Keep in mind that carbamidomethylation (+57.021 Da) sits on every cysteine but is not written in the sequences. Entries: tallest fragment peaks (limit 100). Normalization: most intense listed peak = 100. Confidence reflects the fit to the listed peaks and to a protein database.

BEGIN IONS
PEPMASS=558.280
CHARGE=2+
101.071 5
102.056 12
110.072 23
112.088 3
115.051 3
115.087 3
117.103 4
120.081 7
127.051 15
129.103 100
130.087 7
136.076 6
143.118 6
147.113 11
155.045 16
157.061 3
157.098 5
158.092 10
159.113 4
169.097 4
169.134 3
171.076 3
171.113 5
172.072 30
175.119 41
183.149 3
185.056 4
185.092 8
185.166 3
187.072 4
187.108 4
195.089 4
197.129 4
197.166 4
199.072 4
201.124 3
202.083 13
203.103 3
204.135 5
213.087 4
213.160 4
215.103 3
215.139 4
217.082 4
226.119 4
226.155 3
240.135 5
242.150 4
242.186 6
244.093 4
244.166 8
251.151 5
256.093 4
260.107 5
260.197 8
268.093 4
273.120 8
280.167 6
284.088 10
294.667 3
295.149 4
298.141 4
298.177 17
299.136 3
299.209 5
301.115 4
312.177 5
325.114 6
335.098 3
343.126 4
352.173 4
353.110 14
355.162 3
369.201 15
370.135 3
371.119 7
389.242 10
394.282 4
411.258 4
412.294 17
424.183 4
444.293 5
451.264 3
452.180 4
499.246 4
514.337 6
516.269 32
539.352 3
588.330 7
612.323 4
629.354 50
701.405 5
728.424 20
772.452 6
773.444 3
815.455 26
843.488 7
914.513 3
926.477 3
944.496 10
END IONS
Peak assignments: 175.119 y1+ +R, 312.177 y2+ +H, 369.201 y3+ +G, 516.269 y4+ +F, 629.354 y5+ +L, 728.424 y6+ +V, 815.455 y7+ +S, 944.496 y8+ +E, 172.072 b2+ +GN, 301.115 b3+ +E, 158.092 y1-NH3+, 295.149 y2-NH3+, 352.173 y3-NH3+, 499.246 y4-NH3+, 612.323 y5-NH3+, 155.045 b2-NH3+, 284.088 b3-NH3+, 370.135 b4-H2O+, 371.119 b4-NH3+, 273.120 a3+, 102.056 immonium E, 110.072 immonium H, 112.088 immonium R-NH3, 120.081 immonium F
Assignment: GNESVLFGHR (confidence 99%)
Modified residues: none
Elemental formula: C48H74N16O15
Calculated mass: 1114.5520 Da
Source protein: Phosphoserine phosphatase (NCU06554, Q1K8F2)
Species: Neurospora crassa
Neutral mass: 1114.545 Da
Residues the ladder does not order: G1-N2

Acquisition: Material from Neurospora crassa was analysed. Recorded for this sample: strain: FGSC 2489; genotype: wild type; medium: Vogel's salts, pre-grown on 2% sucrose; treatment: D-xylose; dose: 2 mM; time: 2 minute. Digest: trypsin. For these measurements the instrument was Q Exactive.